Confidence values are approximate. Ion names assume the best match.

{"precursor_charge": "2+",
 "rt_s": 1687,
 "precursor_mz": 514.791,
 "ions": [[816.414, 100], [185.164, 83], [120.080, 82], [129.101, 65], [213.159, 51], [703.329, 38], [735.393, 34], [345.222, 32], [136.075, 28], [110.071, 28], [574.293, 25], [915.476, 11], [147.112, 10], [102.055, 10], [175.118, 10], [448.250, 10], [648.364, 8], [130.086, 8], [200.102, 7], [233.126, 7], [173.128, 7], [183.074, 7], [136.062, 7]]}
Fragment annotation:
* 175.12 = y1 +R
* 345.22 = y3 +GI
* 574.29 = y5 +ND
* 703.33 = y6 +E
* 816.41 = y7 +I
* 915.48 = y8 +V
* 213.16 = b2 +IV
* 185.16 = a2
* 102.06 = Imm-E
Sequence: IVIENDGIR
Conf.: confident
Other possibilities: nothing close
Modified residues: none | Theoretical neutral mass: 1027.5662 Da | Bonds covered: 6 of 8 | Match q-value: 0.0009 | Protein match: S1 motif domain-containing protein (VC_1503, Q9KRY0) | Protein's organism: Vibrio cholerae | Precursor neutral mass: 1027.567 Da

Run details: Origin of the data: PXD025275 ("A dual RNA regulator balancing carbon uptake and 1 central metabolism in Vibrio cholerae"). Sample source (organism): Vibrio cholerae O1 biovar El Tor str. N16961. Sample details: material: cell lysate immunoprecipitate; genotype: wild type with empty vector control; treatment: anti-FLAG pull-down; medium: LB; time: mid-log phase. Proteolysis was carried out with trypsin. Acquisition: HCD on Q Exactive Plus.